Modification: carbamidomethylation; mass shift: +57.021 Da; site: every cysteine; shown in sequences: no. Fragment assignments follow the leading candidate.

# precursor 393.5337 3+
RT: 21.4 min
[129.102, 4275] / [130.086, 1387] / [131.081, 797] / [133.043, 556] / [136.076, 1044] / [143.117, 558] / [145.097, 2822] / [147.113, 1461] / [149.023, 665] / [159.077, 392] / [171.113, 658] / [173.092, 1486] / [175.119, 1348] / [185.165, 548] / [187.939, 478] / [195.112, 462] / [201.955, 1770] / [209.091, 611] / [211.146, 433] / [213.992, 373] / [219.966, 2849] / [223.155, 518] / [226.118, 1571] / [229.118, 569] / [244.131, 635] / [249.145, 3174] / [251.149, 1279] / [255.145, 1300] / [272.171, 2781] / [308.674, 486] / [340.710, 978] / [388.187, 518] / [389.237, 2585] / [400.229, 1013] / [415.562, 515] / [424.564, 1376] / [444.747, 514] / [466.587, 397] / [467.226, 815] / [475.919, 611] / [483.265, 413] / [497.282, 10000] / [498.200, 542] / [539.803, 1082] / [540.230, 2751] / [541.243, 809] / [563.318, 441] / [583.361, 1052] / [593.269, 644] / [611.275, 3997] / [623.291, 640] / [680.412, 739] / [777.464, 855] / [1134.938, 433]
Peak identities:
175.119 → y1
272.171 → y2
400.229 → y3
497.282 → y4
249.145 → y4^2
251.149 → b2
611.275 → b6
255.145 → y2-NH3
593.269 → b6-H2O
223.155 → a2
Best hit: HLSSDAAPQPR
Estimated confidence: 99%
Modified residues: none
Formula: C49H79N17O17
Calculated monoisotopic mass: 1177.5840 Da
Mass error: -4.0 ppm
Share of listed intensity explained: 37%
Cleavages seen: 6 of 10
Residues the ladder does not order: H1-L2, S3-A6

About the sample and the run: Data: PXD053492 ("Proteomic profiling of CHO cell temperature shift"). Taxon: Cricetulus griseus. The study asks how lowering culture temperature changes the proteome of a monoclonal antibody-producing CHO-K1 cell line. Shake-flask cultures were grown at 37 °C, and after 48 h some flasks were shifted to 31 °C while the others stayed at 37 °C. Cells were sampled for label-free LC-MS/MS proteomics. Sample details: strain: CHO-K1 (monoclonal antibody producing); material: cells; medium: SFM-II; treatment: temperature shift to 31 °C. For digestion, trypsin was used. Instrument: Orbitrap Eclipse; fragmentation: HCD.